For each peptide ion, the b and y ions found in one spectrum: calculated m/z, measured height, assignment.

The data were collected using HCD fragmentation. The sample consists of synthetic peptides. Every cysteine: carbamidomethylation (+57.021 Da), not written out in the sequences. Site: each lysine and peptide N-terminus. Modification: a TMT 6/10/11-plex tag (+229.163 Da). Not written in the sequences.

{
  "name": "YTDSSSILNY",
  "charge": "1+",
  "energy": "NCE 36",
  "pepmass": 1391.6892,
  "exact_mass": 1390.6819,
  "data": [[393.234, 33, "b1"], [494.281, 15, "b2"], [609.308, 100, "b3"], [696.340, 32, "b4"], [783.372, 51, "b5"], [870.404, 94, "b6"], [983.488, 32, "b7"], [1096.572, 13, "b8"], [1210.615, 8, "b9"]]
}

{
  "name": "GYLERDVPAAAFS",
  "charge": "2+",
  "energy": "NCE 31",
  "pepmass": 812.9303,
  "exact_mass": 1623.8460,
  "data": [[253.118, 27, "y2"], [482.258, 36, "b6++"], [531.793, 9, "b7++"], [615.838, 18, "b9++"], [651.356, 55, "b10++"], [662.351, 9, "y7"], [686.875, 100, "b11++"], [760.409, 64, "b12++"], [963.510, 9, "b6"]]
}

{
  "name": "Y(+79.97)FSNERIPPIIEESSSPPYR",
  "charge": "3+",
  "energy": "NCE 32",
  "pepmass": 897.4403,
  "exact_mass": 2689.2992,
  "data": [[175.119, 24, "y1"], [473.200, 7, "b1"], [532.288, 23, "y4"], [553.747, 100, "b6++"], [610.289, 60, "b7++"], [619.320, 5, "y5"], [658.816, 11, "b8++"], [687.849, 4, "y12++"], [706.352, 5, "y6"], [707.342, 2, "b9++"], [736.375, 49, "y13++"], [763.884, 13, "b10++"], [793.384, 16, "y7"], [820.426, 18, "b11++"], [821.343, 7, "b4"], [870.968, 15, "y15++"], [884.947, 18, "b12++"], [922.427, 17, "y8"], [935.489, 6, "y16++"], [949.469, 13, "b13++"], [950.386, 9, "b5"], [992.985, 6, "b14++"], [1051.469, 8, "y9"], [1109.561, 3, "y19++"], [1164.553, 11, "y10"], [1219.571, 12, "b7"], [1258.601, 5, "b19++"], [1374.690, 8, "y12"], [1471.743, 43, "y13"], [1584.827, 8, "y14"]]
}

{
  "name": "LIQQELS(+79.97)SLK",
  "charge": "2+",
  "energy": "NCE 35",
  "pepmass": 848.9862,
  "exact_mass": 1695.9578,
  "data": [[343.254, 100, "b1"], [376.276, 83, "y1"], [456.338, 74, "b2"], [489.360, 14, "y2"], [576.392, 22, "y3"], [584.397, 28, "b3"], [712.456, 22, "b4"], [841.498, 32, "b5"], [954.582, 11, "b6"], [1354.718, 8, "y9"]]
}

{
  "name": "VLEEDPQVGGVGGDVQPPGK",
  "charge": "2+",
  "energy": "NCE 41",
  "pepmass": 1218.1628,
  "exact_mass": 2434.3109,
  "data": [[329.239, 43, "b1"], [376.276, 13, "y1"], [433.297, 15, "y2"], [442.323, 23, "b2"], [530.350, 47, "y3"], [571.365, 25, "b3"], [627.403, 100, "y4"], [700.408, 16, "b4"], [755.461, 1, "y5"], [815.435, 70, "b5"], [854.530, 2, "y6"], [912.488, 3, "b6"], [1040.546, 10, "b7"], [1083.600, 1, "y9"], [1139.615, 2, "b8"], [1196.636, 1, "b9"], [1253.657, 2, "b10"]]
}